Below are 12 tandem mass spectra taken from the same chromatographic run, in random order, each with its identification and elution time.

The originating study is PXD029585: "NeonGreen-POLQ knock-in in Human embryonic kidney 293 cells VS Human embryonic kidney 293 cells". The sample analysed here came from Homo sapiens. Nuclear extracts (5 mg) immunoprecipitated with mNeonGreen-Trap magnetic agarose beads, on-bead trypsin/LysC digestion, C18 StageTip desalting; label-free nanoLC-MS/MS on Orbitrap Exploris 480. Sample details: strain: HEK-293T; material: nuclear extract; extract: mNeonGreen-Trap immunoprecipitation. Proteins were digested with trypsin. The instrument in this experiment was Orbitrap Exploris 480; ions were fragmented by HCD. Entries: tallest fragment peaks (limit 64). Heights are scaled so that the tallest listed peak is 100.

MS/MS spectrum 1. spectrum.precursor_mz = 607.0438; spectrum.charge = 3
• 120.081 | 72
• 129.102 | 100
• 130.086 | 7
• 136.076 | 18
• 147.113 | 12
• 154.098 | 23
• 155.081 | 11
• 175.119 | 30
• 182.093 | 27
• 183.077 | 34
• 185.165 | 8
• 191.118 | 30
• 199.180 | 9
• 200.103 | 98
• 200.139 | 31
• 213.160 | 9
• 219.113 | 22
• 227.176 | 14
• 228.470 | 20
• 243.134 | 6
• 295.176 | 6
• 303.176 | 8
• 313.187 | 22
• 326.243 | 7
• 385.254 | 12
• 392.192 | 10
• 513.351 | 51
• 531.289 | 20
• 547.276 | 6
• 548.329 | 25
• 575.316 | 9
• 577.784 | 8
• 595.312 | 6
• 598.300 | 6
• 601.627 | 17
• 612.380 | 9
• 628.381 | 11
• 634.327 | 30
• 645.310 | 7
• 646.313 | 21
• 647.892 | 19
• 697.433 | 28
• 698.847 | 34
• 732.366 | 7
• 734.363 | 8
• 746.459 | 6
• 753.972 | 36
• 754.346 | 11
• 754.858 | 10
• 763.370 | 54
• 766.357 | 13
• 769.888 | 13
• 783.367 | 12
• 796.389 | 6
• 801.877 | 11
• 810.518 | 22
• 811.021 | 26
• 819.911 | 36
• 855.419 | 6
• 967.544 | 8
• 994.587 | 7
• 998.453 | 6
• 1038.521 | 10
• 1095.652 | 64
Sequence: AQILVAKPELKDPIRK
Est. probability: 99%
Fragment assignments: 147.11 is y1; 513.35 is y4; 628.38 is y5; 1095.65 is y9; 548.33 is y9^2; 612.38 is y10^2; 647.89 is y11^2; 697.43 is y12^2; 753.97 is y13^2; 810.52 is y14^2; 200.10 is b2; 313.19 is b3; 129.10 is y1-H2O; 130.09 is y1-NH3; 200.14 is y3-NH3^2; 182.09 is b2-H2O; 183.08 is b2-NH3; 295.18 is b3-H2O; 326.24 is int ILV; 811.02 is y14^2 13C
tR = 40.3 min

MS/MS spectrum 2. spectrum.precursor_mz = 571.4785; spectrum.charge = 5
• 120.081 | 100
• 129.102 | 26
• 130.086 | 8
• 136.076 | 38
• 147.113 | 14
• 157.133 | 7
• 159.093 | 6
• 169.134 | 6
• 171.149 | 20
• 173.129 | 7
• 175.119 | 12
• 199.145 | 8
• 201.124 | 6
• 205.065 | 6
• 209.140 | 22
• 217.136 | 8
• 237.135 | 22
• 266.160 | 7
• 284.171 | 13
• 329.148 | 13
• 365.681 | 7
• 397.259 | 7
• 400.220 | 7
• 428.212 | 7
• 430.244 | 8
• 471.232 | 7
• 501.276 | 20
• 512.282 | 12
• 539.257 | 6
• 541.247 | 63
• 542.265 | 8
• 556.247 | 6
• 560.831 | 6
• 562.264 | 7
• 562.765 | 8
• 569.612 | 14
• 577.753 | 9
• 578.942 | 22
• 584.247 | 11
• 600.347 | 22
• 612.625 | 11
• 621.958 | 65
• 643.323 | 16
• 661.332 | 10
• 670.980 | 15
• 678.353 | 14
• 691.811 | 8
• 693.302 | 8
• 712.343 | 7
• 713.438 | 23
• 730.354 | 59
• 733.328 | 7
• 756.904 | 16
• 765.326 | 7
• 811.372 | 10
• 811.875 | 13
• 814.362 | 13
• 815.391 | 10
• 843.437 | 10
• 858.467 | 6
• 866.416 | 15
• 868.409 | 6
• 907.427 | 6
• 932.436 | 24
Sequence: HVAYVEGSRSPHEGDLEFISMDLHK
Est. probability: 99%
Fragment assignments: 147.11 is y1; 284.17 is y2; 397.26 is y3; 512.28 is y4; 643.32 is y5; 730.35 is y6; 365.68 is y6^2; 843.44 is y7; 237.14 is b2; 471.23 is b4; 811.37 is b15^2; 541.25 is b15^3; 578.94 is b16^3; 932.44 is b17^2; 621.96 is b17^3; 670.98 is b18^3; 129.10 is y1-H2O; 130.09 is y1-NH3; 266.16 is y2-H2O; 712.34 is y6-H2O; 209.14 is a2; 173.13 is int IS-CO; 201.12 is int IS; 120.08 is imm. F; 136.08 is imm. Y; 811.88 is b15^2 13C
tR = 52.0 min

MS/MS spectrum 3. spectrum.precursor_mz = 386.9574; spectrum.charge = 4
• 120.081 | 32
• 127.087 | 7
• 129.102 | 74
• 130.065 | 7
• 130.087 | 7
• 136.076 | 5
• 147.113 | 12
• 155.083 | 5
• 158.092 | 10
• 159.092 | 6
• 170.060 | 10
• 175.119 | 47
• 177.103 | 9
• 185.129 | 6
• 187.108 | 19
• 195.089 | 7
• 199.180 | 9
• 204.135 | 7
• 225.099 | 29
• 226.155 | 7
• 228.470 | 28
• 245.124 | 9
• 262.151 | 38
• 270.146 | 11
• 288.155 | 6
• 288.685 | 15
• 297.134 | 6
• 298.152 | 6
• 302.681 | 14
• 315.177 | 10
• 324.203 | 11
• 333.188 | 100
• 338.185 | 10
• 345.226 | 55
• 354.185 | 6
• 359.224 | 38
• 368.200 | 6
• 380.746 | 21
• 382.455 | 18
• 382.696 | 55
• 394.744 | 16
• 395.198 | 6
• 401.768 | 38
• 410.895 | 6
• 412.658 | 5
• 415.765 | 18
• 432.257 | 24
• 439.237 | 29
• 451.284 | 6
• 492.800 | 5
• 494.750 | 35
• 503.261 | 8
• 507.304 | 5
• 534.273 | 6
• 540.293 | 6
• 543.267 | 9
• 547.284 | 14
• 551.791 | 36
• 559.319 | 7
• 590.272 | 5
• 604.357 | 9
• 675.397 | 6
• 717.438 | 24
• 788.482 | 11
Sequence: QWKPQLGFNRDR
Est. probability: 99%
Fragment assignments: 175.12 is y1; 354.19 is y5^2; 382.70 is y6^2; 439.24 is y7^2; 503.26 is y8^2; 551.79 is y9^2; 368.20 is y9^3; 410.90 is y10^3; 540.29 is b4; 158.09 is y1-NH3; 543.27 is y4-NH3; 494.75 is y8-NH3^2; 297.13 is b2-H2O; 382.46 is parent-H2O^4; 120.08 is imm. F; 159.09 is imm. W
tR = 39.6 min

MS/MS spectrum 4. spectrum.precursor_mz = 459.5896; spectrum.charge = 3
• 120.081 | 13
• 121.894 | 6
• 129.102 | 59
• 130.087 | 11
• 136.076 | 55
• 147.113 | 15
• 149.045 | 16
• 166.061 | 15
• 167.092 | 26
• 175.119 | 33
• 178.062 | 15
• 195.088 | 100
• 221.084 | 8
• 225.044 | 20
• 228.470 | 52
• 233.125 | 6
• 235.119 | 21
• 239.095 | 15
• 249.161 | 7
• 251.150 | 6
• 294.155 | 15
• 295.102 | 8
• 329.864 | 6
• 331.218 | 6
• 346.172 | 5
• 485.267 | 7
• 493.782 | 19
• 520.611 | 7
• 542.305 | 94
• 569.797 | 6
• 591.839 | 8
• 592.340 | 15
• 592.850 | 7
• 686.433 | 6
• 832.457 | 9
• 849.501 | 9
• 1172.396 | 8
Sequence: GHVPHYLLERR
Est. probability: 99%
Fragment assignments: 175.12 is y1; 331.22 is y2; 686.43 is y5; 849.50 is y6; 493.78 is y7^2; 542.31 is y8^2; 591.84 is y9^2; 195.09 is b2; 294.16 is b3; 346.17 is b6^2; 832.46 is y6-NH3; 485.27 is y7-NH3^2; 167.09 is a2; 235.12 is int PH; 136.08 is imm. Y
tR = 26.6 min

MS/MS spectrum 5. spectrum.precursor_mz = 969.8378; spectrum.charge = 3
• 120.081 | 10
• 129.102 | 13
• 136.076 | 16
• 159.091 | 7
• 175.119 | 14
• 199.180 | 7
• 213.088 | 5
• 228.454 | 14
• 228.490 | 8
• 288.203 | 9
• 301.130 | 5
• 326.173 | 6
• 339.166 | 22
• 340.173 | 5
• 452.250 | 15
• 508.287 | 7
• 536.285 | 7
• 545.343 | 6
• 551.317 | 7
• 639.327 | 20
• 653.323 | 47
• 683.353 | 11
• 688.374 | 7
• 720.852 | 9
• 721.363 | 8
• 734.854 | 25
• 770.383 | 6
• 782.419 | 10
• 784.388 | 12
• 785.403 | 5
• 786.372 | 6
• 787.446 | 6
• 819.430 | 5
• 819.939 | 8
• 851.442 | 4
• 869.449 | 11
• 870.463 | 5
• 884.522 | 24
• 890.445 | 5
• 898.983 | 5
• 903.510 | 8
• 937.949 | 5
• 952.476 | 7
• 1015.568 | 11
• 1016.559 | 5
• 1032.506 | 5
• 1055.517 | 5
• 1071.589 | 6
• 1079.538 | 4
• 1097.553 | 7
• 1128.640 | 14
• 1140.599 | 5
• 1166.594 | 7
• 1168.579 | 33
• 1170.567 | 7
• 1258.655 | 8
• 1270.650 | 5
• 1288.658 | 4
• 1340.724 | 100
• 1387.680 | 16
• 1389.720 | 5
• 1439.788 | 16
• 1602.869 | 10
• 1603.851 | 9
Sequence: ILDGHFVSPMAHYVPDIMPIESVIAR
Est. probability: 99%
Fragment assignments: 175.12 is y1; 545.34 is y5; 884.52 is y8; 1015.57 is y9; 508.29 is y9^2; 1128.64 is y10; 1340.72 is y12; 1439.79 is y13; 1602.87 is y14; 870.46 is y15^2; 536.29 is b5; 683.35 is b6; 782.42 is b7; 869.45 is b8; 1097.55 is b10; 1168.58 is b11; 653.32 is b12^2; 734.85 is b13^2; 784.39 is b14^2; 890.45 is b16^2; 851.44 is b8-H2O; 1079.54 is b10-H2O; 937.95 is b17-H2O^2; 199.18 is a2; 213.09 is int PD; 301.13 is int HY; 326.17 is int PDI; 120.08 is imm. F; 136.08 is imm. Y
tR = 87.4 min

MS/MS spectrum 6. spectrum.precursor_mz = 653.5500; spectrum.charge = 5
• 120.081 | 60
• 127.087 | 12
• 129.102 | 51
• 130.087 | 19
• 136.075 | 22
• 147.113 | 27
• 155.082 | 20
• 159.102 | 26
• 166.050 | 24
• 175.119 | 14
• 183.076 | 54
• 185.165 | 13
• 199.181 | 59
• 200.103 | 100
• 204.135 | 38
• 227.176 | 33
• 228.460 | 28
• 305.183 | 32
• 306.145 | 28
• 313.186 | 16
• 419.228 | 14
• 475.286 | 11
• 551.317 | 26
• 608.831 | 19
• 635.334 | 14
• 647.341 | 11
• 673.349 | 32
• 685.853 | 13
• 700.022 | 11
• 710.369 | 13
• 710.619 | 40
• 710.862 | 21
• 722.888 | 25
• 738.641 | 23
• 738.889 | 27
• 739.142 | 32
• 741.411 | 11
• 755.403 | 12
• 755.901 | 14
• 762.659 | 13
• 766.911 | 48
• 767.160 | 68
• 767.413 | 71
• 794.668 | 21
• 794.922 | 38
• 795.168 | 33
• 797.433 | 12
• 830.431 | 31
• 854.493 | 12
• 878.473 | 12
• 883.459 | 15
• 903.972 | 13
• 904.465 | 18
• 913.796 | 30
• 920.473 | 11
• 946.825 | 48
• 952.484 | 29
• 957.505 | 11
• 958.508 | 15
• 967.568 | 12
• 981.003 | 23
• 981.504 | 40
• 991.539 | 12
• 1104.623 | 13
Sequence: AQLIVGWRELHGPFSQVEDLERVEGITGK
Est. probability: 99%
Fragment assignments: 147.11 is y1; 204.14 is y2; 305.18 is y3; 475.29 is y5; 551.32 is y10^2; 608.83 is y11^2; 673.35 is y12^2; 722.89 is y13^2; 830.43 is y15^2; 903.97 is y16^2; 952.48 is y17^2; 635.33 is y17^3; 981.00 is y18^2; 700.02 is y19^3; 913.80 is y24^3; 946.83 is y25^3; 200.10 is b2; 313.19 is b3; 129.10 is y1-H2O; 130.09 is y1-NH3; 183.08 is b2-NH3; 120.08 is imm. F; 981.50 is y18^2 13C
tR = 77.3 min

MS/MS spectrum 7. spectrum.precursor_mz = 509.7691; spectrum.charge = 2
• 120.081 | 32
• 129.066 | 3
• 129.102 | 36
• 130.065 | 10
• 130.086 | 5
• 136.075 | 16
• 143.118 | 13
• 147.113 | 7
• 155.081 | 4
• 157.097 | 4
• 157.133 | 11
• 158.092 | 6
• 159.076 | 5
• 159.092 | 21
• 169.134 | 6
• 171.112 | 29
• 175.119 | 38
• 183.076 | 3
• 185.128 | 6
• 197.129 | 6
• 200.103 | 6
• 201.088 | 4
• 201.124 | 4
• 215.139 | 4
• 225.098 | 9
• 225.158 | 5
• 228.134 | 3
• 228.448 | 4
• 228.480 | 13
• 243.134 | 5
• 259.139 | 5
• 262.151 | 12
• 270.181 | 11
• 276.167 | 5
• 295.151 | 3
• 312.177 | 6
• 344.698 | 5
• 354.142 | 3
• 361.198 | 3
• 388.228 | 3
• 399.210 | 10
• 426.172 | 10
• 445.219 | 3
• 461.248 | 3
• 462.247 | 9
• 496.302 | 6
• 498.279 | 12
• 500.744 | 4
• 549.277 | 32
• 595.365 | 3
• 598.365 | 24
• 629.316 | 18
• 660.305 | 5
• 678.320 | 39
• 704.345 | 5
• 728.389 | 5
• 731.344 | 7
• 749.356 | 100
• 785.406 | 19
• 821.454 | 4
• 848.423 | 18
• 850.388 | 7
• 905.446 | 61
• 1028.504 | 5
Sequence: LGVAESWTR
Est. probability: 99%
Fragment assignments: 175.12 is y1; 276.17 is y2; 462.25 is y3; 549.28 is y4; 678.32 is y5; 749.36 is y6; 848.42 is y7; 905.45 is y8; 171.11 is b2; 270.18 is b3; 158.09 is y1-NH3; 259.14 is y2-NH3; 445.22 is y3-NH3; 660.31 is y5-H2O; 731.34 is y6-H2O; 143.12 is a2; 129.10 is int GV-CO; 157.10 is int GV; 183.08 is int AE-H2O; 201.09 is int AE; 228.13 is int GVA; 159.09 is imm. W
Probable second peptide in the scan: LAQANGWGVMVSHR, 3+, precursor 509.26. Ions: 185.13 is b2; 312.18 is y2; 399.21 is y3; 498.28 is y4; 629.32 is y5; 728.39 is y6; 785.41 is y7; 1028.50 is y9
tR = 47.8 min

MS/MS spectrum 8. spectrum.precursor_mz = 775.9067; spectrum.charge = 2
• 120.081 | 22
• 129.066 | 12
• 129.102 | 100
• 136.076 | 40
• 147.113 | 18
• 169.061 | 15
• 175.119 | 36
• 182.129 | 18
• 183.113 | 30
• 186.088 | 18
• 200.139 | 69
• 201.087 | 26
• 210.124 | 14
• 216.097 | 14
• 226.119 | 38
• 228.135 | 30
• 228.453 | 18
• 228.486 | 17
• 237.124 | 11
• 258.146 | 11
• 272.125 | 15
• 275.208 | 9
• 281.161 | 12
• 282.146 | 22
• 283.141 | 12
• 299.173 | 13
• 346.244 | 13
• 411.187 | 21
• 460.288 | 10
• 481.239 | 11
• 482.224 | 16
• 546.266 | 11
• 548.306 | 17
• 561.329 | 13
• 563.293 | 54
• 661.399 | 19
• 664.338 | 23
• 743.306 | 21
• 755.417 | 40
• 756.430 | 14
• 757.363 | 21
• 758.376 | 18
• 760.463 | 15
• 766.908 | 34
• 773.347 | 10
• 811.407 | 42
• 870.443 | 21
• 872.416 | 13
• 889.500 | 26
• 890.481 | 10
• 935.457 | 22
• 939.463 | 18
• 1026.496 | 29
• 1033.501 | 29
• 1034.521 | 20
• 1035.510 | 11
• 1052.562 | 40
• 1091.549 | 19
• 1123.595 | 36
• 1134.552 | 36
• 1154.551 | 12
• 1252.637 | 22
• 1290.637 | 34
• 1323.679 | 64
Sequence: QVAEAYEVLSDAKK
Est. probability: 99%
Fragment assignments: 147.11 is y1; 275.21 is y2; 346.24 is y3; 548.31 is y5; 661.40 is y6; 760.46 is y7; 889.50 is y8; 1052.56 is y9; 1123.60 is y10; 1252.64 is y11; 1323.68 is y12; 228.14 is b2; 299.17 is b3; 129.10 is y1-H2O; 210.12 is b2-H2O; 281.16 is b3-H2O; 282.15 is b3-NH3; 411.19 is b4-NH3; 481.24 is b5-H2O; 482.22 is b5-NH3; 773.35 is b7-H2O; 872.42 is b8-H2O; 200.14 is a2; 766.91 is parent-H2O^2; 272.13 is int AEA; 136.08 is imm. Y
tR = 46.0 min

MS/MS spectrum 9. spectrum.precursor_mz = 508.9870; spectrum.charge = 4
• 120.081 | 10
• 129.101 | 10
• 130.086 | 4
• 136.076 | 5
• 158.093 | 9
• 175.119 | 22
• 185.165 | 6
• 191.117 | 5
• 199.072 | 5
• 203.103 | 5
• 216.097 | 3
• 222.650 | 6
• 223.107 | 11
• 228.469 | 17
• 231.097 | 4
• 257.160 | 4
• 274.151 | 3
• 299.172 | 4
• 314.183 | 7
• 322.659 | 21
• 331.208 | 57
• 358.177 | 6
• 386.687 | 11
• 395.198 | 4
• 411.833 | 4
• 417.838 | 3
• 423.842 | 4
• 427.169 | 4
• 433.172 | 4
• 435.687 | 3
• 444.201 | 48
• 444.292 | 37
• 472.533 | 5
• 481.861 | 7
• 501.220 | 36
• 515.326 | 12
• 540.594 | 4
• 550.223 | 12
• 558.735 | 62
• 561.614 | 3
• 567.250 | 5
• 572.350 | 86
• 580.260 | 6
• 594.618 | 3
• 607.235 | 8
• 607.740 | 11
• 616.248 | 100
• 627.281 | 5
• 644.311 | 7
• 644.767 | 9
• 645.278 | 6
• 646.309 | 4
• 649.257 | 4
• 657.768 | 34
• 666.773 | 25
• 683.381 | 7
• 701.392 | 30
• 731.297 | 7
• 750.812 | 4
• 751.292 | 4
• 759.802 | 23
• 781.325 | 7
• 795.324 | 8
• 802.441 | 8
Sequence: RSREDAGDNDDTEGAIGVR
Est. probability: 99%
Fragment assignments: 175.12 is y1; 331.21 is y3; 444.29 is y4; 222.65 is y4^2; 515.33 is y5; 572.35 is y6; 701.39 is y7; 802.44 is y8; 644.31 is b5; 322.66 is b5^2; 358.18 is b6^2; 386.69 is b7^2; 444.20 is b8^2; 501.22 is b9^2; 558.74 is b10^2; 616.25 is b11^2; 666.77 is b12^2; 731.30 is b13^2; 759.80 is b14^2; 795.32 is b15^2; 158.09 is y1-NH3; 257.16 is y2-NH3; 314.18 is y3-NH3; 683.38 is y7-H2O; 627.28 is b5-NH3; 435.69 is b8-NH3^2; 550.22 is b10-NH3^2; 607.74 is b11-NH3^2; 657.77 is b12-H2O^2; 751.29 is b14-NH3^2; 203.10 is int TE-CO; 231.10 is int TE; 299.17 is int GAIG
tR = 25.7 min

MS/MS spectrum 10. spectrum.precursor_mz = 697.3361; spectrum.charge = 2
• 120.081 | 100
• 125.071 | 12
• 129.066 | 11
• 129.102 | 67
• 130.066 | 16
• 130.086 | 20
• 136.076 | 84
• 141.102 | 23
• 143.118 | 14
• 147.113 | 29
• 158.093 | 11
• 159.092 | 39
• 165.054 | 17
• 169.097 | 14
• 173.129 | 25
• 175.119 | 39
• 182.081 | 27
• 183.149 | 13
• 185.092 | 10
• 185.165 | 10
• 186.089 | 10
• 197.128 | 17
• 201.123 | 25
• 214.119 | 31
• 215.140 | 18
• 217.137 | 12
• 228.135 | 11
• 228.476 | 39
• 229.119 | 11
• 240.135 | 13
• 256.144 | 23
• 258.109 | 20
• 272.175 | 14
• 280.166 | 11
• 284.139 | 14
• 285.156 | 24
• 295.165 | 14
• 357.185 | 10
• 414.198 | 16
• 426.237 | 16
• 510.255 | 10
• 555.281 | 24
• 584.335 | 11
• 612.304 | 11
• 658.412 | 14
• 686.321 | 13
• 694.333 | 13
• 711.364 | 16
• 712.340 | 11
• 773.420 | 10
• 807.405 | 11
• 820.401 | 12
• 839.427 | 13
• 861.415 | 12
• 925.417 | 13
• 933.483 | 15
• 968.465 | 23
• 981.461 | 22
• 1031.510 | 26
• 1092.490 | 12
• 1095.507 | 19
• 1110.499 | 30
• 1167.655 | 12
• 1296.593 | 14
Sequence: VNAEPTVQEMIY
Est. probability: 99%
Fragment assignments: 182.08 is y1; 295.17 is y2; 214.12 is b2; 285.16 is b3; 414.20 is b4; 612.30 is b6; 711.36 is b7; 839.43 is b8; 968.47 is b9; 1092.49 is y9-NH3; 426.24 is int PTVQ; 555.28 is int PTVQE; 686.32 is int PTVQEM; 136.08 is imm. Y
tR = 73.4 min

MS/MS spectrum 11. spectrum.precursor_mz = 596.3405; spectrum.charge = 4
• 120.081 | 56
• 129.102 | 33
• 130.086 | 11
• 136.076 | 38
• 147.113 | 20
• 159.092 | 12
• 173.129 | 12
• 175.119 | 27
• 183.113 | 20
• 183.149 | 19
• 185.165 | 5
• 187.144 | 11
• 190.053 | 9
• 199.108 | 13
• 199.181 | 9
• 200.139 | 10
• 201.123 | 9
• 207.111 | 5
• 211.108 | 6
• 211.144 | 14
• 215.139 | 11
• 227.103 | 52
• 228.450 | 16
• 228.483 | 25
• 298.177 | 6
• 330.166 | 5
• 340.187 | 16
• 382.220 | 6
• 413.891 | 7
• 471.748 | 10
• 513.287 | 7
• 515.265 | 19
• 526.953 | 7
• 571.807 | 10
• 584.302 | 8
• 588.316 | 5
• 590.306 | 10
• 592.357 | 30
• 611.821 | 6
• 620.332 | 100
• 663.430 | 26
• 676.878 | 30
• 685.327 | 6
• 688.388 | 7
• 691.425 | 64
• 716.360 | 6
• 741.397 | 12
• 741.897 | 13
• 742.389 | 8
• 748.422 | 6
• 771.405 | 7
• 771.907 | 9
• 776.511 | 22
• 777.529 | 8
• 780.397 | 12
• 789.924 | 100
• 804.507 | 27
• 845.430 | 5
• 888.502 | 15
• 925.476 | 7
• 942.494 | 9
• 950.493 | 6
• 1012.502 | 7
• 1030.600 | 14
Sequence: RPAGPLVLPELPLSPLCPSNRR
Est. probability: 99%
Fragment assignments: 175.12 is y1; 942.49 is y8; 471.75 is y8^2; 515.27 is y9^2; 571.81 is y10^2; 620.33 is y11^2; 413.89 is y11^3; 676.88 is y12^2; 741.40 is y13^2; 789.92 is y14^2; 526.95 is y14^3; 382.22 is b4; 592.36 is b6; 691.43 is b7; 804.51 is b8; 1030.60 is b10; 1012.50 is y9-NH3; 611.82 is y11-NH3^2; 663.43 is a7; 776.51 is a8; 173.13 is int LS-CO; 183.11 is int LS-H2O; 183.15 is int PL-CO; 199.11 is int PE-CO; 201.12 is int LS; 211.14 is int PL; 227.10 is int PE; 298.18 is int PLS; 340.19 is int LPE; 741.90 is y13^2 13C
tR = 73.6 min

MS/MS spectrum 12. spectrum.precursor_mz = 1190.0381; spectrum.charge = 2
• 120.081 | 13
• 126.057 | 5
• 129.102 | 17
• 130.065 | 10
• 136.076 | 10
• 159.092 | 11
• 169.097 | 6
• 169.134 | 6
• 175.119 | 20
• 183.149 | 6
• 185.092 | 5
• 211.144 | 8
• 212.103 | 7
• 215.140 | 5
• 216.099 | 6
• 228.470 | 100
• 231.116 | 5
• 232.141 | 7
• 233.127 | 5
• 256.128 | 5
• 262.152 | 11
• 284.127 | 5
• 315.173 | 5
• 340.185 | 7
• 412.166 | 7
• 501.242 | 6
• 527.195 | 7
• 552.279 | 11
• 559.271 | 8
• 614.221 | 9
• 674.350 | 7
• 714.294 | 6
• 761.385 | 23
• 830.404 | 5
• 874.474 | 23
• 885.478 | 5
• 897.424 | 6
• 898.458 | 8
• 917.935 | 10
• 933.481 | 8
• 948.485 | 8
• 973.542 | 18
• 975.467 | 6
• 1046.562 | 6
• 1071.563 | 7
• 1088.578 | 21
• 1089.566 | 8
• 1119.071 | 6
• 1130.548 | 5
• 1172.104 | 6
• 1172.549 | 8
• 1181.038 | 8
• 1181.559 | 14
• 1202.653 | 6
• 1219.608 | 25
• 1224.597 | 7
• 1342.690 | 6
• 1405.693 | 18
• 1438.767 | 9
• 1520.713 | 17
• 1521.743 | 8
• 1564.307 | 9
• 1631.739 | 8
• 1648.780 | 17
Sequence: EGGWDSVQDWMDVLSGGEKQR
Est. probability: 99%
Fragment assignments: 175.12 is y1; 674.35 is y6; 761.39 is y7; 874.47 is y8; 973.54 is y9; 1088.58 is y10; 1219.61 is y11; 1405.69 is y12; 1520.71 is y13; 1648.78 is y14; 917.94 is y16^2; 975.47 is y17^2; 1631.74 is y14-NH3; 412.17 is b4-H2O; 527.20 is b5-H2O; 614.22 is b6-H2O; 216.10 is a3; 1181.04 is parent-H2O^2; 159.09 is imm. W
tR = 93.5 min